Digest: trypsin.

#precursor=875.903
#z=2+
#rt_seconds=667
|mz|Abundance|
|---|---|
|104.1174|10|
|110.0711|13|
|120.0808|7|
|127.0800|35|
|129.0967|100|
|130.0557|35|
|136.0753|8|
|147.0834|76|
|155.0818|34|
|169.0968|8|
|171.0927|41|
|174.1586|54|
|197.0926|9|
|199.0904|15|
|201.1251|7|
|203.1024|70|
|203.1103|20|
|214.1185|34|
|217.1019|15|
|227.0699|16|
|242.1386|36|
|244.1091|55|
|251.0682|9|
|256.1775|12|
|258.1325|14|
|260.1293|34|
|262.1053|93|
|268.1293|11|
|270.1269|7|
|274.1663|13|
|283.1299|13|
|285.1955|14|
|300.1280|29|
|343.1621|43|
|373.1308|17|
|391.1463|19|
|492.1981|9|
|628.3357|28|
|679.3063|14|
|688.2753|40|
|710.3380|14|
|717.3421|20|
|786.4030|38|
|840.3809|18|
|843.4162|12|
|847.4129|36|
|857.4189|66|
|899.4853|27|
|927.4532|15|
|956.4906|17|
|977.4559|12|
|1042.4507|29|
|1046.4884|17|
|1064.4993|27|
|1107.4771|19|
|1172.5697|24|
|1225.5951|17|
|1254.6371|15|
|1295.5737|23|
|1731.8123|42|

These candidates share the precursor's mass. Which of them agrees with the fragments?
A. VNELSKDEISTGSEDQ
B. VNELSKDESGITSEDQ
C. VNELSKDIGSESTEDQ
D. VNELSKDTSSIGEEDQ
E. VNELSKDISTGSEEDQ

It's C: VNELSKDIGSESTEDQ. Matches among the b and y ions: 6 for A, 7 for B, 10 for C, 6 for D and 7 for E.

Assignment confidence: 99%
Assignments:
197.0926 → b2-NH3
214.1185 → b2
262.1053 → y2
343.1621 → b3
373.1308 → y3-H2O
391.1463 → y3
492.1981 → y4
786.4030 → b7
899.4853 → b8
956.4906 → b9
1172.5697 → b11
1295.5737 → y12